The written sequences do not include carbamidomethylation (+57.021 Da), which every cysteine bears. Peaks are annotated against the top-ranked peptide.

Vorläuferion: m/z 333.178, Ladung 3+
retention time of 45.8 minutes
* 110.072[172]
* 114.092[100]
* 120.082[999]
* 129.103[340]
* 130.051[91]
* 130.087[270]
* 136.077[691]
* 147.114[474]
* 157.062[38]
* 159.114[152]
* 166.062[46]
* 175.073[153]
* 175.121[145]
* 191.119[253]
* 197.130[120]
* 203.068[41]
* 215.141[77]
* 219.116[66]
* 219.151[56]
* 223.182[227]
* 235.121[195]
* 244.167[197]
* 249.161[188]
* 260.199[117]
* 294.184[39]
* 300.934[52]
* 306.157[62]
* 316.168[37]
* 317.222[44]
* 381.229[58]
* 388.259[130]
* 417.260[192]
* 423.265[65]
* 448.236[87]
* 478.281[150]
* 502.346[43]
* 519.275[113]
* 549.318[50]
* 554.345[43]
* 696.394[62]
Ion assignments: 147.114 is y1 +K | 244.167 is y2 +P | 381.229 is y3 +H | 191.119 is y3^2 | 478.281 is y4 +P | 549.318 is y5 +A | 696.394 is y6 +F | 203.068 is b2 +DS | 129.103 is y1-18 | 130.087 is y1-17 | 175.073 is a2 | 219.116 is internal FA | 235.121 is internal PH | 306.157 is internal APH | 316.168 is internal FAP | 110.072 is immonium H | 120.082 is immonium F
Best match: DSVFAPHPK
Assignment confidence: 99%
Cleavages seen: 7 of 8

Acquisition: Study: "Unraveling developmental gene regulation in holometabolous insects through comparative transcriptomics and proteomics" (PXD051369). Material from Bombyx mori was analysed. The digest was prepared with trypsin. Run on Orbitrap Exploris 480, fragmented with HCD.